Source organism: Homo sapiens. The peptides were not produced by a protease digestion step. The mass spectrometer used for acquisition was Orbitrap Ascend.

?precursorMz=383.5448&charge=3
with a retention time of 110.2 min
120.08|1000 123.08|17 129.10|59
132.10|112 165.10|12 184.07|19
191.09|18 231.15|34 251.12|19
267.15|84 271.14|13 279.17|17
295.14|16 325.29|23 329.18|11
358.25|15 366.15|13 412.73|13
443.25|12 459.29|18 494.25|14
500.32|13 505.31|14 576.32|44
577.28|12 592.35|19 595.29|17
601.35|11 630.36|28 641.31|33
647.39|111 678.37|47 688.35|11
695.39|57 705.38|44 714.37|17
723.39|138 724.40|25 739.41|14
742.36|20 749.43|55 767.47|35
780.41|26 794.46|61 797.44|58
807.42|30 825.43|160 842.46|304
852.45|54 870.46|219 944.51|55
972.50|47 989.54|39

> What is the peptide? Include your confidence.
KTKSMFFFL
Match confidence: very high
Runners-up: nothing close

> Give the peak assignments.
120.08 F immonium, 842.46 a7, 870.46 b7, 723.39 b6, 132.10 y1, 267.15 internal FF-CO, 695.39 a6, 852.45 b7-H2O, 576.32 b5, 705.38 b6-H2O, 279.17 y2, 295.14 internal FF, 358.25 b3, 494.25 internal KSMF, 366.15 internal SMF

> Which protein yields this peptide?
Splicing factor 3B subunit 3 (SF3B3, Q15393), residues 294 to 302.

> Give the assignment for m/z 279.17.
The annotation at m/z 279.17 is y2, which stands for the last 2 residues (FL), charge 1+.

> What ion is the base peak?
Ion F immonium is the peak at m/z 120.08: the immonium ion of phenylalanine.